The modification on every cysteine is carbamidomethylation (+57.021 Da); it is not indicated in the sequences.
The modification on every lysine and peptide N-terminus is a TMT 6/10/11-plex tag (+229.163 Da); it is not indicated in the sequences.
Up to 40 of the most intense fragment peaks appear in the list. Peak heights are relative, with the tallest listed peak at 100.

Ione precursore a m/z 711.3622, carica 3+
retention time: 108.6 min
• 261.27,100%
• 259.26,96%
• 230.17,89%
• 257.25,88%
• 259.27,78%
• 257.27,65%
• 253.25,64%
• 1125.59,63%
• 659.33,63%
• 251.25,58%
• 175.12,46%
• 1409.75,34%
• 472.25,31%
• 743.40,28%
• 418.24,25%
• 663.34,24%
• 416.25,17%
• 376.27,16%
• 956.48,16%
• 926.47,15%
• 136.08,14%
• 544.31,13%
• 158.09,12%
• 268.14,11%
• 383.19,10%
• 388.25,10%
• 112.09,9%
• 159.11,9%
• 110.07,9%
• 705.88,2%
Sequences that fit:
* WQDQRPGLDM(+15.99)IEGSVR (prob. 0.90)
Precursor error: -1.7 ppm
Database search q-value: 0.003
Source protein: VWFD domain-containing protein (MGAL_10B075027, A0A8B6DL53)
Protein positions: 320-335
Protein's organism: Mytilus galloprovincialis
Precursor neutral mass: 2131.065 Da
Peaks accounted for:
mz,ion
112.09,R-NH3 immonium
158.09,y1-NH3
175.12,y1
230.17,cleaved tag
383.19,PGLD internal
388.25,a1
416.25,b1
418.24,y4
472.25,b5²⁺
544.31,b2
659.33,b3
663.34,b9²⁺
743.40,y7-CH4SO
926.47,b5-NH3
1125.59,y11-CH4SO
1409.75,y13-CH4SO

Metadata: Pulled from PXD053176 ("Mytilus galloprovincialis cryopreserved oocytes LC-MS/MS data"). The biological material was derived from Mytilus galloprovincialis. Recorded for this sample: material: oocytes; multiplexed conditions: seawater control, DMSO 1.5 M, ethylene glycol 1.5 M, each cryoprotectant with flash freezing or monitored slow freezing; fraction: 5. Proteolytic enzyme: trypsin. Run on LTQ Orbitrap Elite.